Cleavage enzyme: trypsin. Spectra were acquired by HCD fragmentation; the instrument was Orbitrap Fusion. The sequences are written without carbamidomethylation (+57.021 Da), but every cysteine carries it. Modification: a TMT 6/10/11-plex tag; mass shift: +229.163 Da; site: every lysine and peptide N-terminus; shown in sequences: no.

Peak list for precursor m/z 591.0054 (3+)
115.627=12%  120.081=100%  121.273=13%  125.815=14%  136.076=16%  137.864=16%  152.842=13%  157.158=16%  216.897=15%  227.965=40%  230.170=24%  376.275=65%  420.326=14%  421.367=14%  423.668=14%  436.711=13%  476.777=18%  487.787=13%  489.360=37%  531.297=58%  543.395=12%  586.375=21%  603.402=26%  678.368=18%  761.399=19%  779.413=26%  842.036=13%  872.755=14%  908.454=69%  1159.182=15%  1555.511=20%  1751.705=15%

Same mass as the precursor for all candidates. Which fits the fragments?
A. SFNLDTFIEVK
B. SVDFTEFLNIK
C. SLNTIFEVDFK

(B)
Matching the b and y ions to the spectrum gives 1 for A, 7 for B and 1 for C.

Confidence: 99%
Fragment matches:
120.081	F immonium
230.170	whole tag
376.275	y1
489.360	y2
531.297	b3
586.375	y3-NH3
603.402	y3
678.368	b4
761.399	b5-H2O
779.413	b5
908.454	b6